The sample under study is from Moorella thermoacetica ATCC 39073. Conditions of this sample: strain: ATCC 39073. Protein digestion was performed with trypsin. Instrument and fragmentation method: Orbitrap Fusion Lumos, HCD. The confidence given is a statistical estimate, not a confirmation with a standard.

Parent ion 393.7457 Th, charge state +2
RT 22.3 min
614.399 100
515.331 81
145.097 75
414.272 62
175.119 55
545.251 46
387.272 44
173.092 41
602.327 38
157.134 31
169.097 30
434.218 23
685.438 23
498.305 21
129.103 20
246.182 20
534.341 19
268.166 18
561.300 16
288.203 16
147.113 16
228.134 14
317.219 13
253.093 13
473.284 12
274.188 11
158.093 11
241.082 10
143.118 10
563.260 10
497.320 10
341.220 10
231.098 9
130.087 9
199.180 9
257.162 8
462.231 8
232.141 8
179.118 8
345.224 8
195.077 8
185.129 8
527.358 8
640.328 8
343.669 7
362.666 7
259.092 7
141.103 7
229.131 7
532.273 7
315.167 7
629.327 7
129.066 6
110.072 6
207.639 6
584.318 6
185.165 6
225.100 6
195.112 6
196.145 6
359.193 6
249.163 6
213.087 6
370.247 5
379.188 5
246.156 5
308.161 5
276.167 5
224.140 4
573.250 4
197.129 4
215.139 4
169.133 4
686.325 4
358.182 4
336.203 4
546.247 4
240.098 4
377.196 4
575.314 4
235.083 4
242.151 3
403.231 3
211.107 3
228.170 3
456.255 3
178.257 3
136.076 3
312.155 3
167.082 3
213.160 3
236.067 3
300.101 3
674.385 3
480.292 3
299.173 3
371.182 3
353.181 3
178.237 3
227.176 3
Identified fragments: y1 = 175.119, y2 = 274.188, y3 = 387.272, y4 = 515.331, y5 = 614.399, y6 = 685.438, b2 = 173.092, y1-17 = 158.093, y2-17 = 257.162, y3-17 = 370.247, y4-18 = 497.320, y4-17 = 498.305, a2 = 145.097, internal-AVQ = 299.173, internal-VQL = 341.220
Shortlist: {"TAVQLVR": "99%"}
Modified residues: none; Elemental formula: C34H63N11O10; Calculated monoisotopic mass: 785.4759 Da; Share of listed intensity explained: 39%; Backbone bonds with an ion: 6 of 6; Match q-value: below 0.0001; Neutral mass: 785.477 Da